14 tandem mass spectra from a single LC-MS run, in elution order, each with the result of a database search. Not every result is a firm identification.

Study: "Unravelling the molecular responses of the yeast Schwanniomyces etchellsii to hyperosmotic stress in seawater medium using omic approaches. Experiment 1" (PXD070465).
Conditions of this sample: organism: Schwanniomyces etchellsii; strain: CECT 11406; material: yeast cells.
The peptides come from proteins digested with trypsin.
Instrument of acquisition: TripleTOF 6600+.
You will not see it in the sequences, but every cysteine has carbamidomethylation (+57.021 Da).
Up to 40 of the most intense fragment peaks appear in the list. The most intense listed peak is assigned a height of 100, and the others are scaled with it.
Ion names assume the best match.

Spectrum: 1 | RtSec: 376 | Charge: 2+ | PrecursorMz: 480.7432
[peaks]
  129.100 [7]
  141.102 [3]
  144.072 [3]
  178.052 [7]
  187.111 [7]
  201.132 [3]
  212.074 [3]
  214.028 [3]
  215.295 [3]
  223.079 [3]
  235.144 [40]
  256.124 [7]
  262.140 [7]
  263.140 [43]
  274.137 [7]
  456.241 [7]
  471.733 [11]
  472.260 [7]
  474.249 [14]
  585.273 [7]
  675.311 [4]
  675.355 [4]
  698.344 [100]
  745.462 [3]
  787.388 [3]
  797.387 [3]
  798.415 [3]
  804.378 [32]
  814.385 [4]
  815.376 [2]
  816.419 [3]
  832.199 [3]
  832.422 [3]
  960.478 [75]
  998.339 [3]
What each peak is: y2 (262.140), y5 (585.273), y6 (698.344), b2 (263.140), b7 (814.385), a2 (235.144), precursor-H2O 2+ (471.733), precursor (960.478)
Peptide: YVLEGHDK
Match probability: 40%
Could also be: other - 60%

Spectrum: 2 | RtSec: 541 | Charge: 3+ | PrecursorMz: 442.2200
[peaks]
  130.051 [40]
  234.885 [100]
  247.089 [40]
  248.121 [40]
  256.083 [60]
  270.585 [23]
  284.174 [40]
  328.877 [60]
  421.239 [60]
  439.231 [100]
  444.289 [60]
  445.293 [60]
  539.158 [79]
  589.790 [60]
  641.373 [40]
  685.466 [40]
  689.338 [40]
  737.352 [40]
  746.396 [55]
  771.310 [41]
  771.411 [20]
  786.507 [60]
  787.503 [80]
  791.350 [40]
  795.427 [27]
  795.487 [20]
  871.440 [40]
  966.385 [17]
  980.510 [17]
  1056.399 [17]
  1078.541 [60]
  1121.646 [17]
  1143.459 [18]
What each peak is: -
Peptide: no reliable match

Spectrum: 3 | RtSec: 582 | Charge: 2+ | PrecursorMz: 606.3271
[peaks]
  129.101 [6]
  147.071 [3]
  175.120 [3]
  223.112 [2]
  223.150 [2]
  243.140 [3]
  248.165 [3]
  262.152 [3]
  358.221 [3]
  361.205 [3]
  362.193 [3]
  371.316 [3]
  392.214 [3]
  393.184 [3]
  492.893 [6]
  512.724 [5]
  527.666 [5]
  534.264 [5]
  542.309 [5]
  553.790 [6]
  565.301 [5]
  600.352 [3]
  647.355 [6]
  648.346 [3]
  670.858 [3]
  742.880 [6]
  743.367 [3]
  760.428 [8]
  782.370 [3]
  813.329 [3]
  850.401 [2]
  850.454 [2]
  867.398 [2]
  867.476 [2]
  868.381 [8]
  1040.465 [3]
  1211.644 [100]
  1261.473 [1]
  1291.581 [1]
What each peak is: y1 (175.120), y5 (534.264), y6 (647.355), y7 (760.428), b5 (565.301), precursor (1211.644)
Peptide: SINHLISNSAR
Match probability: 75%
Could also be: other - 25%

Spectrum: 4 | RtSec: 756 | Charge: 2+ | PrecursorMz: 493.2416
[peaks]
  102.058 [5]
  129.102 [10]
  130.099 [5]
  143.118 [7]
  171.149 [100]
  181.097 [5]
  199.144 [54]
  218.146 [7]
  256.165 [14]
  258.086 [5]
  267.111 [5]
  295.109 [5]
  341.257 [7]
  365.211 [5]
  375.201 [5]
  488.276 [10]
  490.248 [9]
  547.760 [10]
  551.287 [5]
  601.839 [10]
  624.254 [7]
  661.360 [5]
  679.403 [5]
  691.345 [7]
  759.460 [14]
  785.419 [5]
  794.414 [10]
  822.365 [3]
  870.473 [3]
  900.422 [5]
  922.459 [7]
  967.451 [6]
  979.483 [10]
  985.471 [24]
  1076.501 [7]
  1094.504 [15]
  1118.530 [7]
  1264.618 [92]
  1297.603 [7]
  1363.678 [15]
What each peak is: -
Peptide: no confident match

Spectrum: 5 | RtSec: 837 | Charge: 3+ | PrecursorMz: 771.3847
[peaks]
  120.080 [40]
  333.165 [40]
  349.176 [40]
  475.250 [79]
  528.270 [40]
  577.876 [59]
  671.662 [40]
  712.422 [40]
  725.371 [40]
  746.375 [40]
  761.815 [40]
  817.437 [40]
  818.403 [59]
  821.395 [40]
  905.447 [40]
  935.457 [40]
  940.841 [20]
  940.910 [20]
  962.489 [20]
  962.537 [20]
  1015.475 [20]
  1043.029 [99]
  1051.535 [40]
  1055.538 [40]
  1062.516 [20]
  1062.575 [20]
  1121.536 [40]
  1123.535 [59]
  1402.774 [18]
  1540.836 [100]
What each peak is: -
Peptide: no reliable match

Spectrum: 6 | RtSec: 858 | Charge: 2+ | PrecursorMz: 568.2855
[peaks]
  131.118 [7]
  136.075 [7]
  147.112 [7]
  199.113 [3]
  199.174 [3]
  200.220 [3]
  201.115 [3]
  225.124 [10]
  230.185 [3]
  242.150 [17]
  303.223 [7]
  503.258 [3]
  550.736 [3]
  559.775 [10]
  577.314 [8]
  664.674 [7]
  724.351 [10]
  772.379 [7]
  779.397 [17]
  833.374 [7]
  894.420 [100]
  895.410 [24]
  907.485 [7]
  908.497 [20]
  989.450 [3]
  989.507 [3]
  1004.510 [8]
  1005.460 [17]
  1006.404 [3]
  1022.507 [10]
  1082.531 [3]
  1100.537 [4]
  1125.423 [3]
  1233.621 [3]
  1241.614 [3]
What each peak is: y1 (147.112), y7 (779.397), y8 (894.420), b2 (242.150), b7 (833.374), b9 (989.450), y9-NH3 (1005.460), b2-NH3 (225.124), precursor-NH3 2+ (559.775)
Peptide: LQDAEFEGVK
Match probability: 70%
Could also be: other - 30%

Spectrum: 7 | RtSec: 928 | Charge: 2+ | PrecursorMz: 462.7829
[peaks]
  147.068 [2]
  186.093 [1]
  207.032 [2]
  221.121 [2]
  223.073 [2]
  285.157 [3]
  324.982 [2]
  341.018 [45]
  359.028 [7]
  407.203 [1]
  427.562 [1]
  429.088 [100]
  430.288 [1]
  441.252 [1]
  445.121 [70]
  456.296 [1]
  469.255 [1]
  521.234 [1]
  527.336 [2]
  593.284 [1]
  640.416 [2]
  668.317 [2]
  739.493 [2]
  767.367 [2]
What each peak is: y4 (456.296), y5 (527.336), y6 (640.416), y7 (739.493), b3 (285.157)
Peptide: ANVIAPLAR
Match probability: 65%
Could also be: other - 35%

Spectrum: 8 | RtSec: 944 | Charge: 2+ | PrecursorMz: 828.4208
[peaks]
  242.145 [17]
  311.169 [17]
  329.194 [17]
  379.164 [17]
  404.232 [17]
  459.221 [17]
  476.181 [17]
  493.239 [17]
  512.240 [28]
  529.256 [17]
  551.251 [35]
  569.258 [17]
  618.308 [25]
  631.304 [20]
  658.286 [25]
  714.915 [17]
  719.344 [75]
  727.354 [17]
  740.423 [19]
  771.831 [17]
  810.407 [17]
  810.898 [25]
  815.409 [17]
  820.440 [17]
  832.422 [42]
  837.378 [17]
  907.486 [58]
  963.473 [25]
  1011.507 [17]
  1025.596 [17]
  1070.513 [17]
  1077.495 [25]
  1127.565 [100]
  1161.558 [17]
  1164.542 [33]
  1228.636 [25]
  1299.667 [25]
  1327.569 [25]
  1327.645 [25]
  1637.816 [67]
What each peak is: y8 (820.440), y9 (907.486), y11 (1127.565), y12 (1228.636), y13 (1299.667), b5 (529.256), b5-NH3 (512.240), b6-NH3 (569.258), b11-H2O (1077.495)
Peptide: QLDATGYSSTASTVVR
Match probability: 80%
Could also be: other - 20%

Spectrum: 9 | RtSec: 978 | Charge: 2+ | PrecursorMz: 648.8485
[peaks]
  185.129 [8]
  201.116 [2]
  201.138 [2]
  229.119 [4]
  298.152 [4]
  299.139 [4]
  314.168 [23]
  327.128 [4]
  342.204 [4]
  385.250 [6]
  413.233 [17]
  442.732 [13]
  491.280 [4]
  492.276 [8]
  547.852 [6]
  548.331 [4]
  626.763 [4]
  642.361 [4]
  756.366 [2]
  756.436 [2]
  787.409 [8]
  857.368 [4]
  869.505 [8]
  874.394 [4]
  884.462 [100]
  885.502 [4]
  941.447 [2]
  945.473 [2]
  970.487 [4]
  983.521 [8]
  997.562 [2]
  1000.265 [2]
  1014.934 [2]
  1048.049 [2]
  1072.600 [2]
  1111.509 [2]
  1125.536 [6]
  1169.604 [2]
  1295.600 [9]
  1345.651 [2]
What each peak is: -
Peptide: not identified

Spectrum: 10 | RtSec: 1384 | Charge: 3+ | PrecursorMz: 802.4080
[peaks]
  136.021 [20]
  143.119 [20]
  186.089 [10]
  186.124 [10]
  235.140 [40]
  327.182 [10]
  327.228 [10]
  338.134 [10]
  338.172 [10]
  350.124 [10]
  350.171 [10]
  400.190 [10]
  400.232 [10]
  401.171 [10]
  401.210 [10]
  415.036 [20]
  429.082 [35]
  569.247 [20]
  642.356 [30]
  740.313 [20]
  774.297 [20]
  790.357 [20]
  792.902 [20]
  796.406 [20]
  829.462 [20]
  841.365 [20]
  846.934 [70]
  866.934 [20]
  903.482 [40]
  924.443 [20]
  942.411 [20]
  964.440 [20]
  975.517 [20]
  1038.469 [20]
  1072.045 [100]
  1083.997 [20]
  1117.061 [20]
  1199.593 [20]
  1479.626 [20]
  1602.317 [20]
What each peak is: y15 2+ (846.934), y16 2+ (903.482), y19 2+ (1072.045), b3 (350.171), a2 (235.140), precursor-H2O 3+ (796.406), internal SSY (338.134)
Peptide: YVSSYIPGLLNVKDDHSENVR
Match probability: 60%
Could also be: other - 40%

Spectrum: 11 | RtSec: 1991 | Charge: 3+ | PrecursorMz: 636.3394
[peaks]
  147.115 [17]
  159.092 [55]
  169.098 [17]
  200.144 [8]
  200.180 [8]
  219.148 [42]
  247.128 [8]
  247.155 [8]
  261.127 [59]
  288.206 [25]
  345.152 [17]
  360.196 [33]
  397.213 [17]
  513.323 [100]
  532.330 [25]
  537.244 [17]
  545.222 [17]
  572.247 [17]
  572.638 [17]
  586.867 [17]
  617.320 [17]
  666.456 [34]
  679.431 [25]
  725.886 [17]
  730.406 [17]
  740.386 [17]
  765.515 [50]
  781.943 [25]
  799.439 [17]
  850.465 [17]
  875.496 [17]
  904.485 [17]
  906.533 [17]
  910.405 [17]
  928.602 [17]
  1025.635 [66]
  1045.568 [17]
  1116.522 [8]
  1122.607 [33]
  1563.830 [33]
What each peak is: y1 (147.115), y8 (906.533), y10 (1122.607), b3 (345.152), imm W (159.092)
Peptide: TGWLNNVTDNIFSAVKK
Match probability: 65%
Could also be: other - 35%

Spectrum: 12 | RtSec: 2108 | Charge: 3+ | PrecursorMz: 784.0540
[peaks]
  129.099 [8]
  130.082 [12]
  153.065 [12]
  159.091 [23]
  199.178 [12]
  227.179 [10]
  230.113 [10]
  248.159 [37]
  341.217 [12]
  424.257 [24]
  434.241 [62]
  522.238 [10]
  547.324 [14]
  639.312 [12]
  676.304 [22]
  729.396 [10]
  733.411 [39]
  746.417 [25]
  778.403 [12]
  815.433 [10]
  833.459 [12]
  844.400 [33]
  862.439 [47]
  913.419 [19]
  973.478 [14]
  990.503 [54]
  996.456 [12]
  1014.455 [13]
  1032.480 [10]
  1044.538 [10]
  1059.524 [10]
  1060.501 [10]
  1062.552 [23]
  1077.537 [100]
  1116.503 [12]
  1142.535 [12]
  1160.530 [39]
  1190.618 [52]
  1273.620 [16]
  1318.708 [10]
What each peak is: y2 (248.159), y3 (434.241), y4 (547.324), y5 (733.411), y6 (862.439), y7 (990.503), y8 (1077.537), y9 (1190.618), b2 (227.179), b3 (341.217), b4 (522.238), b6 (676.304), b8 (844.400), b10 (1032.480), b11 (1160.530), b12 (1273.620), y7-NH3 (973.478), y8-H2O (1059.524), y8-NH3 (1060.501), y17-H2O 2+ (996.456), b4-H3PO4 (424.257), b8-H3PO4 (746.417), b9-H3PO4 (833.459), b9-H2O (913.419), b10-H2O (1014.455), b11-H3PO4 (1062.552), b11-H2O (1142.535), a2 (199.178), internal TQ (230.113), imm W (159.091)
Peptide: LLNT[+79.9663]PGPASTQLSQEWLWTK
Match probability: 99%

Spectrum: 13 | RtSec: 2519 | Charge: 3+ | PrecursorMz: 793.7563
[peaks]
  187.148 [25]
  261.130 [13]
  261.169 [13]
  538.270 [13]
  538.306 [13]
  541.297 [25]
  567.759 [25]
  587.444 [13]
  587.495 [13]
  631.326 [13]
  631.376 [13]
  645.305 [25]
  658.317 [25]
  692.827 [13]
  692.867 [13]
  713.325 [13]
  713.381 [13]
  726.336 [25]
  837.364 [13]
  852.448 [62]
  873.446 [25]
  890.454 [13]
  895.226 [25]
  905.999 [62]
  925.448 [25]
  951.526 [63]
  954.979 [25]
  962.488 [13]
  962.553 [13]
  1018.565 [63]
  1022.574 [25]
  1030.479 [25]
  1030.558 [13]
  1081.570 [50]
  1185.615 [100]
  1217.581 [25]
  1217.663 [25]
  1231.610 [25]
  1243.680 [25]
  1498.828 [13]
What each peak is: y7 (852.448), y8 (951.526), y10 (1185.615), b7 (658.317), b12 (1081.570)
Peptide: GVSDNKGPALAAIYAVSELFQTK
Match probability: 60%
Could also be: other - 40%

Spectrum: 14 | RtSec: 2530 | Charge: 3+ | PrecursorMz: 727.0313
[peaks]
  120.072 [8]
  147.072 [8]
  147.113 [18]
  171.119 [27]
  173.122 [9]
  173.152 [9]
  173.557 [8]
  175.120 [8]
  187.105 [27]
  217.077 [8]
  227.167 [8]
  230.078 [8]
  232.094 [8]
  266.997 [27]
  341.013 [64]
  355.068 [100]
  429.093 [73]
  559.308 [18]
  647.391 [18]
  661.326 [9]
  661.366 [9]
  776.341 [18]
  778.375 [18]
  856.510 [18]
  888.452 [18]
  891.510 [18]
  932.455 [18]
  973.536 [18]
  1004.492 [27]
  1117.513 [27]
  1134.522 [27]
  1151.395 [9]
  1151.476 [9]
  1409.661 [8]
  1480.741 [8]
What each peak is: -
Peptide: not identified